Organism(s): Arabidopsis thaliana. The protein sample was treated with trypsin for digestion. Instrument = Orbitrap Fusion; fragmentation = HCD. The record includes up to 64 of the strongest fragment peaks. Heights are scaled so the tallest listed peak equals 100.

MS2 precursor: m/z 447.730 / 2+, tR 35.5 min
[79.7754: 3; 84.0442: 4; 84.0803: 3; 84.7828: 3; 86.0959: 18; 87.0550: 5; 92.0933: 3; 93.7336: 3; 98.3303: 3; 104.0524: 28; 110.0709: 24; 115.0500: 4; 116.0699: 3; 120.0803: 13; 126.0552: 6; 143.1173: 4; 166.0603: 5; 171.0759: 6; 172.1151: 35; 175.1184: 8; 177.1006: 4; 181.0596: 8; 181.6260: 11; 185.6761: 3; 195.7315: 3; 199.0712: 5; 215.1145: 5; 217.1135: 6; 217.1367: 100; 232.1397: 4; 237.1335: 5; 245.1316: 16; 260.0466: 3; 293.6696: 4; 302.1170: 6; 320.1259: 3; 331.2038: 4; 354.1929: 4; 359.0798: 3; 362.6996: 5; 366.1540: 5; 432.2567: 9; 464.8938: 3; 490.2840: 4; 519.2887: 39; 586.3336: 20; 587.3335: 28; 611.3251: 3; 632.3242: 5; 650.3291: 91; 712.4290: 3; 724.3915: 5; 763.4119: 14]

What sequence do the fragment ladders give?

Precursor neutral mass is 893.445 Da (m/z 447.730, charge state 2+).

The y-ion series, read from the C-terminus, with a start of 19.018 (water plus a proton):
y1 175.1184: +156.1006 = R
y2 232.1397: +57.0213 = G
y4 432.2567: +200.1170 = possibly L/I + S, or T + V (order not shown)
y5 519.2887: +87.0320 = S
y6 650.3291: +131.0404 = M
y7 763.4119: +113.0828 = L/I
Step from the final y ion to the whole peptide (MH+): 131.04 = M

Sequence with mass gaps: MLMS<200.1170>GR. Any L could be I.

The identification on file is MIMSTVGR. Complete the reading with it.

TV accounts for the 200.1170 gap (calc. 200.116).
Whole peptide: calculated 893.446 Da, measured 893.445.

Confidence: secure, 99%
Fragment assignments: [(86.0959, "immonium L/I"), (104.0524, "immonium M"), (175.1184, "y1"), (215.1145, "y2-NH3"), (217.1367, "a2"), (232.1397, "y2"), (245.1316, "b2"), (302.1170, "internal-MST-H2O"), (320.1259, "internal-MST"), (432.2567, "y4"), (519.2887, "y5"), (632.3242, "y6-H2O"), (650.3291, "y6"), (763.4119, "y7")]